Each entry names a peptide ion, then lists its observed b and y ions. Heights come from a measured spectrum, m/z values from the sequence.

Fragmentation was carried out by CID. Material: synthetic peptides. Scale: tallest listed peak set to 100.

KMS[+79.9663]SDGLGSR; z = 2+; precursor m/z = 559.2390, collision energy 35
• 175.119: 8% (y1+)
• 245.143: 2% (y5++)
• 260.143: 46% (b2+)
• 262.151: 11% (y2+)
• 302.656: 4% (y6++)
• 315.104: 4% (b5++)
• 319.172: 29% (y3+)
• 343.614: 3% (b6++)
• 346.172: 3% (y7++)
• 400.156: 5% (b7++)
• 427.141: 12% (b3+)
• 428.667: 7% (b8++)
• 429.671: 3% (y8++)
• 432.257: 11% (y4+)
• 472.183: 19% (b9++)
• 489.278: 100% (y5+)
• 495.192: 14% (y9++)
• 514.173: 15% (b4+)
• 604.305: 19% (y6+)
• 629.200: 39% (b5+)
• 686.221: 4% (b6+)
• 691.337: 72% (y7+)
• 799.306: 13% (b7+)
• 856.327: 4% (b8+)
• 858.335: 35% (y8+)
• 943.359: 5% (b9+)
• 989.376: 19% (y9+)

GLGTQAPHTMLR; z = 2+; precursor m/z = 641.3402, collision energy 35
• 288.203: 3% (y2+)
• 329.182: 3% (b4+)
• 377.705: 1% (y6++)
• 413.224: 1% (y7++)
• 419.243: 7% (y3+)
• 457.241: 2% (b5+)
• 477.253: 1% (y8++)
• 520.291: 11% (y4+)
• 528.278: 16% (b6+)
• 556.287: 30% (y10++)
• 612.830: 2% (y11++)
• 625.330: 2% (b7+)
• 657.350: 4% (y5+)
• 754.403: 100% (y6+)
• 762.389: 5% (b8+)
• 825.440: 41% (y7+)
• 863.437: 5% (b9+)
• 953.499: 15% (y8+)
• 994.477: 3% (b10+)
• 1054.546: 1% (y9+)
• 1107.562: 6% (b11+)
• 1111.568: 4% (y10+)

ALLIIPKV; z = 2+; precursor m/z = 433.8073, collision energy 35
• 185.128: 50% (b2+)
• 246.181: 2% (y2+)
• 298.213: 51% (b3+)
• 341.747: 75% (y6++)
• 343.234: 41% (y3+)
• 375.268: 7% (b7++)
• 398.289: 2% (y7++)
• 411.297: 52% (b4+)
• 456.318: 72% (y4+)
• 524.381: 31% (b5+)
• 569.402: 92% (y5+)
• 621.433: 1% (b6+)
• 682.486: 100% (y6+)
• 749.528: 7% (b7+)

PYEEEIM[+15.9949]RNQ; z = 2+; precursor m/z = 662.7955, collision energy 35
• 261.123: 29% (b2+)
• 390.166: 27% (b3+)
• 403.695: 2% (y6++)
• 417.220: 46% (y3+)
• 519.209: 41% (b4+)
• 564.256: 63% (y4+)
• 589.761: 100% (b9++)
• 614.269: 29% (y9++)
• 648.251: 41% (b5+)
• 677.340: 39% (y5+)
• 761.335: 29% (b6+)
• 806.383: 32% (y6+)
• 908.371: 17% (b7+)
• 935.425: 37% (y7+)
• 1064.472: 59% (b8+)
• 1178.515: 27% (b9+)
• 1227.531: 10% (y9+)